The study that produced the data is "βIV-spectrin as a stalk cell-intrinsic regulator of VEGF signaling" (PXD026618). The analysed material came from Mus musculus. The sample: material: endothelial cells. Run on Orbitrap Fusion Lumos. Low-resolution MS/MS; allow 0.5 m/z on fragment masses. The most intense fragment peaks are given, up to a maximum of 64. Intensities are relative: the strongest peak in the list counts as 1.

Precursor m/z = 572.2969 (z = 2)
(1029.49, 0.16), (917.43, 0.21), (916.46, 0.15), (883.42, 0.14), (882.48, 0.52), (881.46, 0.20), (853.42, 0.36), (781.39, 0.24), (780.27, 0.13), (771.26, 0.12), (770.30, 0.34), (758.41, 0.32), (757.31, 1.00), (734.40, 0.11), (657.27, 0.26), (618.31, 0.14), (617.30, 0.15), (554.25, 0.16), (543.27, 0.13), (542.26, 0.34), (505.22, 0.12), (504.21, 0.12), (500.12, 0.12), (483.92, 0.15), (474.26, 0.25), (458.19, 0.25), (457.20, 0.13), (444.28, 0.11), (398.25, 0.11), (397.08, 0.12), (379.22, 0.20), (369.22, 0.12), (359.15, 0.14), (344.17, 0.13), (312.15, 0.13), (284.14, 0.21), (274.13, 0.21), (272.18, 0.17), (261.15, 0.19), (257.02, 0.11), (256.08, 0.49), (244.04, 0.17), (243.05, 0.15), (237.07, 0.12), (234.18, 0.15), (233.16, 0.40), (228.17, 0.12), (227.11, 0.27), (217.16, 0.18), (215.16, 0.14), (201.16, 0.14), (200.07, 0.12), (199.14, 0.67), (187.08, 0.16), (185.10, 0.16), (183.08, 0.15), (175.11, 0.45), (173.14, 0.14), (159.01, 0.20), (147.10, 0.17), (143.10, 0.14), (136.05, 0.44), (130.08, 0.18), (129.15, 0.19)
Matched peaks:
136.05	Y immonium
175.11	y1
199.14	a2
227.11	b2
379.22	y3
542.26	y4
543.27	y4 13C
657.27	y5
770.30	y6
771.26	y6 13C
917.43	y7
Candidate sequences:
* LLM(ox)LDYGFR (0.95)
Modifications: oxidation on M3
Chemical formula: C53H82N12O14S
Calculated monoisotopic mass: 1142.5794 Da
Mass error: -0.1 ppm
Intensity explained: 25%
Protein: Interferon-induced very large GTPase 1 (Gvin1, Q80SU7)
Residues: 914-922
Protein's organism: Mus musculus